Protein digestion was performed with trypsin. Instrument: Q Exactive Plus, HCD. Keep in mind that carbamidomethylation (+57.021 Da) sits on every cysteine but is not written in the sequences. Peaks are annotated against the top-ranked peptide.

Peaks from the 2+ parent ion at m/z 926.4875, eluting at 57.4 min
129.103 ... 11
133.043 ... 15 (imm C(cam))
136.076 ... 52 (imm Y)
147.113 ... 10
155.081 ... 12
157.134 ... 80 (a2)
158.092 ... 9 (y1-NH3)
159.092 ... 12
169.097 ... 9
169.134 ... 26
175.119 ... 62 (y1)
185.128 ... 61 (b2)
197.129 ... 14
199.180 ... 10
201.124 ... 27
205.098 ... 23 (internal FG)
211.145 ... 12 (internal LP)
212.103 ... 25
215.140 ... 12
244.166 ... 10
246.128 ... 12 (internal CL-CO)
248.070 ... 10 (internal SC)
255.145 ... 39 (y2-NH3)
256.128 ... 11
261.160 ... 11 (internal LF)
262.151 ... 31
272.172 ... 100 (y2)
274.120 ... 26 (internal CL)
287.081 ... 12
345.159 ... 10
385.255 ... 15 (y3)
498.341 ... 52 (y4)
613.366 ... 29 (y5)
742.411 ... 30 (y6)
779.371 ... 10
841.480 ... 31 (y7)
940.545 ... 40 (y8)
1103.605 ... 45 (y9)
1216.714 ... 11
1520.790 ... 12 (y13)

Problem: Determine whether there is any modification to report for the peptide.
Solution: No, nothing to report.

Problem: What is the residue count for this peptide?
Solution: A total of 16 residues.

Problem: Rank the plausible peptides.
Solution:
* ALFGSCLYVVEDLLPR 0.99

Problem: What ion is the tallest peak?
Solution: The signal at m/z 272.172 corresponds to y2, namely the last 2 residues (PR), charge 1+.

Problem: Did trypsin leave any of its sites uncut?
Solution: The peptide contains none.